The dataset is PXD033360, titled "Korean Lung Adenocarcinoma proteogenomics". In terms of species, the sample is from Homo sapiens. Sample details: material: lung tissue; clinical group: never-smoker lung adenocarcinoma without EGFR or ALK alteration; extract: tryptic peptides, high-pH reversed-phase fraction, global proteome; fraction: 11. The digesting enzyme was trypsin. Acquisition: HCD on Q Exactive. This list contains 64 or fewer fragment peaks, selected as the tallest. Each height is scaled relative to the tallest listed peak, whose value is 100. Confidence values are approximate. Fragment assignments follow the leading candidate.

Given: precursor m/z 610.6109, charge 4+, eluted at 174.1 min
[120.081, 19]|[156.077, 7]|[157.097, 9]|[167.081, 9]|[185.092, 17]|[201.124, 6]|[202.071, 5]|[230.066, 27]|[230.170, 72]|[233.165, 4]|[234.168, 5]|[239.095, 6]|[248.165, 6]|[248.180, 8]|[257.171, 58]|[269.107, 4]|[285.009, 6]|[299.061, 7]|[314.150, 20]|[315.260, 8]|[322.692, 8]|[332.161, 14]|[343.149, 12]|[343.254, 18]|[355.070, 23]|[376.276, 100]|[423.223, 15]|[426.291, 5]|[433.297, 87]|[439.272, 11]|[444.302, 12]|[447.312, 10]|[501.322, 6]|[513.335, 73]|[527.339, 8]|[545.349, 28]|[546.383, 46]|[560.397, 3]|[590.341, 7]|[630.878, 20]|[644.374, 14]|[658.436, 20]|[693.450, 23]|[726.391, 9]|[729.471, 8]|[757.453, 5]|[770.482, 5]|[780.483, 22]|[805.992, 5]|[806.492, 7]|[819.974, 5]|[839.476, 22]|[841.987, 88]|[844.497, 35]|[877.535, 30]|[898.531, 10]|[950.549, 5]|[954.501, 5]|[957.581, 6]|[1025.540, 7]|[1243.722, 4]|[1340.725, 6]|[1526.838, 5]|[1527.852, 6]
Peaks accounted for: 120.08 imm(F); 230.17 tag ion; 257.17 y2++; 269.11 internal-MH; 315.26 a1; 322.69 y3++; 343.25 b1; 376.28 y1; 423.22 internal-PPID; 426.29 b2-H2O; 444.30 b2; 513.34 y2; 527.34 b3-H2O; 545.35 b3; 590.34 y8++; 630.88 b9++; 644.37 y3; 658.44 b4; 729.47 b5; 757.45 y4; 841.99 b13++; 844.50 b6; 898.53 b14++; 957.58 b7; 1243.72 b9-NH3
Match: (tmt)-LTTLADLFRPPIDLMHK(tmt)
Conf.: confident, 99%
Mods: a TMT 6/10/11-plex tag on the N-terminus and a TMT 6/10/11-plex tag on K17; Molecular formula: C107[13C]8H189N25[15N]2O28S; Calculated mass: 2438.4125 Da; Matched intensity: 56%; Bond coverage: 12 of 16; Source protein: UBX domain-containing protein 7 (UBXN7, O94888); Residues: 135-151; Taxon: Homo sapiens; Observed mass: 2438.414 Da; Order taken from the database: F8-R9, P10-D13